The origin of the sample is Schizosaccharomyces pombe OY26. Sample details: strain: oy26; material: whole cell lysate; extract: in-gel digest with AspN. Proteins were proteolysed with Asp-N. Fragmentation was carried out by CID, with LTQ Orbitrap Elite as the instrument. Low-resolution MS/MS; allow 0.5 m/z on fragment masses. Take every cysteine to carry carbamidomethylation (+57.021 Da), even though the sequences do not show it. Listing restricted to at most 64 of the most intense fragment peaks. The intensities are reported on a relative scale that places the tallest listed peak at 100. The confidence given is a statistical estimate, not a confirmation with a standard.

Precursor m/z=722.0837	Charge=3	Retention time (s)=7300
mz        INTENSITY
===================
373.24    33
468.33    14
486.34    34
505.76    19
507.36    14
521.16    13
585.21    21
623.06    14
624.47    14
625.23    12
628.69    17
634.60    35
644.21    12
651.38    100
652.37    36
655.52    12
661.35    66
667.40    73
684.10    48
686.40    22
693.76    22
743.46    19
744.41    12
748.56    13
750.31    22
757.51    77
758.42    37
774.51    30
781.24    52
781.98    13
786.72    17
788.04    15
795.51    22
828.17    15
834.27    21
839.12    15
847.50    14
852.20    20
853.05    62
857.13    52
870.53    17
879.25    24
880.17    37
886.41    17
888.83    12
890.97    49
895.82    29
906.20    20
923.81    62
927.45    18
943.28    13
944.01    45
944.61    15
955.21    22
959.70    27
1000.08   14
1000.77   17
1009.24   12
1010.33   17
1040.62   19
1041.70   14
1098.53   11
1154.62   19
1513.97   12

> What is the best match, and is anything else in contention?
* DMKIRLLGLGGPYVPFKLF 99%

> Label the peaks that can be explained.
651.38	y5
750.31	y6
1010.33	y8
839.12	y15^2
895.82	y16^2
959.70	y17^2
684.10	y18^3
644.21	b5
870.53	b7
927.45	b8
1040.62	b9
521.16	b9^2
1154.62	b11
1513.97	b14
944.01	b17^2
1000.08	b18^2
667.40	b18^3
748.56	b14-H2O^2
505.76	y8^2 or b14^3
757.51	b6 or b14^2
652.37	y5 isotope
1041.70	b9 isotope

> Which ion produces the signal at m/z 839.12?
The peak at m/z 839.12 is assigned to y15^2, which represents the last 15 residues (RLLGLGGPYVPFKLF), charge 2+.

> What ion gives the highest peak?
Identity of m/z 651.38: y5 - the last 5 residues (PFKLF), charge 1+.